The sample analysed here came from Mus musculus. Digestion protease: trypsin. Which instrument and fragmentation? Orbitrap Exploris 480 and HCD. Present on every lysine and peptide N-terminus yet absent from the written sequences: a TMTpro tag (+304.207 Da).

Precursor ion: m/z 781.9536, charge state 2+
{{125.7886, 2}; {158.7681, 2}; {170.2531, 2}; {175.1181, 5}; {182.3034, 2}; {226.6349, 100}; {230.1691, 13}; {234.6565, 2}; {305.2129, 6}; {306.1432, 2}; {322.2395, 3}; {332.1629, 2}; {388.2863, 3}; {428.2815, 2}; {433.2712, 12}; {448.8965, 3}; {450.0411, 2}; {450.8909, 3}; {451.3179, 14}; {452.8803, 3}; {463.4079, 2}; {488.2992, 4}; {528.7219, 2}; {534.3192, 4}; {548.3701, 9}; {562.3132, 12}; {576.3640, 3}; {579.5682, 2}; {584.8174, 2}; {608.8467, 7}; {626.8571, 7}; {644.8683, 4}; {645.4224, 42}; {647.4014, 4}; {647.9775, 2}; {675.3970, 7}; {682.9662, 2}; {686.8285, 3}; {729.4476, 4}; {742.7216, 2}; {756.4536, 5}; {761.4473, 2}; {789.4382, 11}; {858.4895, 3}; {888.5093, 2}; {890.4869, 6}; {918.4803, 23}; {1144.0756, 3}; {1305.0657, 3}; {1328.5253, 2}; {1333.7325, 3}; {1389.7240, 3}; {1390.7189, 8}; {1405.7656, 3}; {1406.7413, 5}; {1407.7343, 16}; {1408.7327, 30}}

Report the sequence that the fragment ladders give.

The precursor's neutral mass is 1561.893 Da, given m/z 781.9536 and charge 2+.

y-ion ladder, read starting at the C-terminus, from H2O plus a proton (19.018):
y1 451.3179: +432.3001 = K(+304.21)
y2 548.3701: +97.0522 = P
y3 645.4224: +97.0523 = P
y5 888.5093: +243.0869 = a gap that may be D + Q, or E + N, or G + W (this step gives no order)
Delta (MH+ - last y): 674.39 = residues not identified by this step

With a proton (1.007) as the starting point, the b ladder from the N-terminus reads:
b1 433.2712: +432.2639 = Q with the terminal +304.21
b2 562.3132: +129.0420 = E
b3 675.3970: +113.0838 = L/I
b4 789.4382: +114.0412 = N
b5 918.4803: +129.0421 = E
(MH+ - H2O) less the final b ion: 626.41 = residues not identified by this step

Result: QELNEPPK, 1561.896 Da (calculated). The mass differences alone cannot distinguish L from I.

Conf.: 99%
Fragment matches:
- 305.2129: tag ion
- 433.2712: b1
- 451.3179: y1
- 534.3192: a2
- 548.3701: y2
- 562.3132: b2
- 645.4224: y3
- 647.4014: a3
- 675.3970: b3
- 756.4536: y4-18
- 761.4473: a4
- 789.4382: b4
- 888.5093: y5
- 890.4869: a5
- 918.4803: b5